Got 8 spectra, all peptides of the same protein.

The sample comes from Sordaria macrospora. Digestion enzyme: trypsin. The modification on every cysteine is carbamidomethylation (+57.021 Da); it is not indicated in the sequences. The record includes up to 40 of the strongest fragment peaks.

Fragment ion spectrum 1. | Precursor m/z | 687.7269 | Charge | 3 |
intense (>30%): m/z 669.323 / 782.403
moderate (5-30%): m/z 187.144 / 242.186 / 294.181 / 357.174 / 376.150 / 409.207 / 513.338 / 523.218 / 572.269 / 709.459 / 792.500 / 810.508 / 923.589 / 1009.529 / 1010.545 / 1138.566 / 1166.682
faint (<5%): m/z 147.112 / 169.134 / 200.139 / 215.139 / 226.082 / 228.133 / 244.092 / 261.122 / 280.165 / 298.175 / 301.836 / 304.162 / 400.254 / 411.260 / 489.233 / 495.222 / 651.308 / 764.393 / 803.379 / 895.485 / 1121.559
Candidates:
1. LKLSAPVTIENLLPYDFK, probability 99%
Assignments:
147.11 y1+
294.18 y2+
409.21 y3+
572.27 y4+
669.32 y5+
782.40 y6+
895.49 y7+
1009.53 y8+
1138.57 y9+
242.19 b2+
513.34 b5+
709.46 b7+
810.51 b8+
923.59 b9+
1166.68 b11+
651.31 y5-H2O+
764.39 y6-H2O+
1121.56 y9-NH3+
169.13 b3-H2O++
792.50 b8-H2O+
187.14 internal TI-CO
200.14 internal NL-CO
215.14 internal TI
226.08 internal EN-H2O
228.13 internal NL
244.09 internal EN
261.12 internal PY
280.17 internal PVT-H2O
298.18 internal PVT
357.17 internal IEN
376.15 internal PYD
400.25 internal KLSA
411.26 internal PVTI
489.23 internal LPYD
523.22 internal PYDF

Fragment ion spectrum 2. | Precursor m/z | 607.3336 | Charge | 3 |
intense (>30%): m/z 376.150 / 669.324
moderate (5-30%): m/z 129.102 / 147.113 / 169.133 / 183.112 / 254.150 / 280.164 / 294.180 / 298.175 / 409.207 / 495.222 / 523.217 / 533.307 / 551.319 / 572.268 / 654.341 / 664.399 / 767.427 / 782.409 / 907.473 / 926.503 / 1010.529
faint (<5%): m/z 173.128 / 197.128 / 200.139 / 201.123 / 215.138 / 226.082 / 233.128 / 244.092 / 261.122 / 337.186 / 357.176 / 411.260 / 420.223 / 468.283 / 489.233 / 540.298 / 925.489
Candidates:
1. LSAPVTIENLLPYDFK, probability 99%
Assignments:
147.11 y1+
294.18 y2+
409.21 y3+
572.27 y4+
669.32 y5+
782.41 y6+
201.12 b2+
468.28 b5+
925.49 b9+
129.10 y1-H2O+
183.11 b2-H2O+
254.15 b3-H2O+
551.32 b6-H2O+
664.40 b7-H2O+
173.13 a2+
169.13 internal PV-CO
197.13 internal PV
215.14 internal TI
226.08 internal EN-H2O
233.13 internal PY-CO
244.09 internal EN
261.12 internal PY
280.16 internal PVT-H2O
298.18 internal PVT
357.18 internal IEN
376.15 internal PYD
411.26 internal PVTI
489.23 internal LPYD
523.22 internal PYDF
654.34 internal PVTIEN

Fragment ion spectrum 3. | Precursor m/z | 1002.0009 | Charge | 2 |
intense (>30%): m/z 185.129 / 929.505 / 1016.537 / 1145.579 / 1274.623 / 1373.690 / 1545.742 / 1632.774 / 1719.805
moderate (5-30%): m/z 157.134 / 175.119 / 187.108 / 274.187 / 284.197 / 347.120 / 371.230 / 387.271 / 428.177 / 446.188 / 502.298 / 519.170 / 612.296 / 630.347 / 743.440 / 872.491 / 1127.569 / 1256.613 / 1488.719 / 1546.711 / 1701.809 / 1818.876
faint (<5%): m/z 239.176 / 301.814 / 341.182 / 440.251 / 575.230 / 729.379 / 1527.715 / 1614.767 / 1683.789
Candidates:
1. AIVSSGDVEESGEIQDLVR, probability 99%
Assignments:
175.12 y1+
274.19 y2+
387.27 y3+
502.30 y4+
743.44 y6+
872.49 y7+
929.51 y8+
1016.54 y9+
1145.58 y10+
1274.62 y11+
1373.69 y12+
1488.72 y13+
1545.74 y14+
1632.77 y15+
1719.81 y16+
1818.88 y17+
185.13 b2+
284.20 b3+
371.23 b4+
729.38 b8+
1127.57 y10-H2O+
1256.61 y11-H2O+
1527.72 y14-H2O+
1614.77 y15-H2O+
440.25 b5-H2O+
612.30 b7-H2O+
157.13 a2+
187.11 internal VS
347.12 internal SSGD

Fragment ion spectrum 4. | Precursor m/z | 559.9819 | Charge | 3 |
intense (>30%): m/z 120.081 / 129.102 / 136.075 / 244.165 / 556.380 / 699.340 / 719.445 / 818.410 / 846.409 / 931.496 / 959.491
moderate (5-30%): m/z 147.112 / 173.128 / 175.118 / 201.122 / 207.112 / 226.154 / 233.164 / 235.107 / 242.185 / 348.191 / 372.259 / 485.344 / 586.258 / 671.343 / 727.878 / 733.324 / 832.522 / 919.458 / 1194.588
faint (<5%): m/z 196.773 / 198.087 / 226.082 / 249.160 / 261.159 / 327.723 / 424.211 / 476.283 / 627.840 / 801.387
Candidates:
1. INREGEFLYALKPK, probability 99%
Assignments:
147.11 y1+
244.17 y2+
372.26 y3+
485.34 y4+
556.38 y5+
719.45 y6+
832.52 y7+
699.34 b6+
846.41 b7+
959.49 b8+
129.10 y1-H2O+
226.15 y2-H2O+
671.34 a6+
818.41 a7+
931.50 a8+
207.11 internal YA-CO
233.16 internal FL-CO
235.11 internal YA
242.19 internal LK
261.16 internal FL
348.19 internal LYA
476.28 internal YALK
120.08 imm F
136.08 imm Y

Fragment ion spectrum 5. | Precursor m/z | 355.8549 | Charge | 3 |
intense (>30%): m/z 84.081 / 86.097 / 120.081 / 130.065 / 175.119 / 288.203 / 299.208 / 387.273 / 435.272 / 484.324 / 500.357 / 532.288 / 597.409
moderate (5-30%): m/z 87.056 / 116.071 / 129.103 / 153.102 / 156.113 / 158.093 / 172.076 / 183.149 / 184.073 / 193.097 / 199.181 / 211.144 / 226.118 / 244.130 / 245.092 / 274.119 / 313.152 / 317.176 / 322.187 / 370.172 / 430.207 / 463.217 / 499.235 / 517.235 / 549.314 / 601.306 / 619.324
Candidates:
1. KDWSNFLR, probability 99%
Assignments:
175.12 y1+
288.20 y2+
435.27 y3+
549.31 y4+
244.13 b2+
430.21 b3+
517.24 b4+
158.09 y1-NH3+
532.29 y4-NH3+
619.32 y5-NH3+
226.12 b2-H2O+
499.24 b4-H2O+
274.12 internal WS
84.08 imm K-NH3
86.10 imm L/I
87.06 imm N
120.08 imm F

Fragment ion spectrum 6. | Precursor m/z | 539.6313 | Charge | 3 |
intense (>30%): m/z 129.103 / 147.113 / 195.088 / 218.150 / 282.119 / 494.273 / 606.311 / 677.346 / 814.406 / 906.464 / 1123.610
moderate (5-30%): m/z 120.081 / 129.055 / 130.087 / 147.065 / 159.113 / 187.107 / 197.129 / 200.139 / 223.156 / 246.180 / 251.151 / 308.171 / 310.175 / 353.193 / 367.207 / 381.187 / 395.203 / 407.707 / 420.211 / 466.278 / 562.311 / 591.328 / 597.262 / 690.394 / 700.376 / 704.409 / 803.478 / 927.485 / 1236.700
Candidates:
1. VSGHLPVLHASVSDAK, probability 99%
Assignments:
147.11 y1+
218.15 y2+
420.21 y4+
606.31 y6+
677.35 y7+
814.41 y8+
407.71 y8++
927.49 y9+
1123.61 y11+
562.31 y11++
1236.70 y12+
187.11 b2+
381.19 b4+
494.27 b5+
591.33 b6+
690.39 b7+
803.48 b8+
700.38 b14++
129.10 y1-H2O+
130.09 y1-NH3+
200.14 y2-H2O+
159.11 a2+
353.19 a4+
466.28 a5+
195.09 internal GH
197.13 internal PV
223.16 internal HL-CO
251.15 internal HL
282.12 internal SGH
308.17 internal GHL
395.20 internal SGHL

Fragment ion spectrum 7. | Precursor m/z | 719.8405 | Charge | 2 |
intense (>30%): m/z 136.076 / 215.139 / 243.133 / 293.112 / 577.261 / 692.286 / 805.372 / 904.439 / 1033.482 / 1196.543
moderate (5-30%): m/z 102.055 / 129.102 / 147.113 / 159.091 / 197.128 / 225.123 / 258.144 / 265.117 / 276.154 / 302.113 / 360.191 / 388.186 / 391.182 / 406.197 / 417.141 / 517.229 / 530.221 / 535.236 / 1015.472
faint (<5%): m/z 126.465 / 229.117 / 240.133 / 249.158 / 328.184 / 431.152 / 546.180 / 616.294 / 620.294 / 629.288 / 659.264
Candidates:
1. ELYEVIDWDEK, probability 99%
Assignments:
147.11 y1+
276.15 y2+
391.18 y3+
577.26 y4+
692.29 y5+
805.37 y6+
904.44 y7+
1033.48 y8+
1196.54 y9+
243.13 b2+
406.20 b3+
535.24 b4+
129.10 y1-H2O+
258.14 y2-H2O+
1015.47 y8-H2O+
225.12 b2-H2O+
388.19 b3-H2O+
517.23 b4-H2O+
616.29 b5-H2O+
102.06 a1+
215.14 a2+
229.12 internal EV
265.12 internal YE-CO
293.11 internal YE
302.11 internal DW
328.18 internal VID
417.14 internal DWD
431.15 internal WDE
530.22 internal IDWD
546.18 internal DWDE
136.08 imm Y
159.09 imm W

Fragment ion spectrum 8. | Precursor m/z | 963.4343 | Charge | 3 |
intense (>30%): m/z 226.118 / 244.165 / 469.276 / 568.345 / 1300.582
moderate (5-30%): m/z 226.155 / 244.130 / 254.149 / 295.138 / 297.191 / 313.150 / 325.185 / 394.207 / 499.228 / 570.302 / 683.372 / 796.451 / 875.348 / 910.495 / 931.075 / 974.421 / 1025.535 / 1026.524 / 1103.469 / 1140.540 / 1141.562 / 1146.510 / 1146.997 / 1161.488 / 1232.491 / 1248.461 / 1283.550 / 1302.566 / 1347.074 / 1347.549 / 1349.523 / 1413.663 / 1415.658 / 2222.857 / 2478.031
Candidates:
1. VPGASWSSSDEEDKLCDDNIDVPQPK, probability 99%
Assignments:
244.17 y2+
469.28 y4+
568.35 y5+
683.37 y6+
796.45 y7+
910.50 y8+
1025.54 y9+
1140.54 y10+
1300.58 y11+
1413.66 y12+
254.15 b3+
325.19 b4+
974.42 b10+
1103.47 b11+
1232.49 b12+
1347.55 b13+
1283.55 y11-NH3+
394.21 b5-H2O+
226.16 a3+
297.19 a4+
226.12 internal PQ
244.13 internal DK
313.15 internal PGAS
499.23 internal PGASW

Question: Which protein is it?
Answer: Vacuolar protein sorting-associated protein (SMACR_09548, A0A8S8ZY54).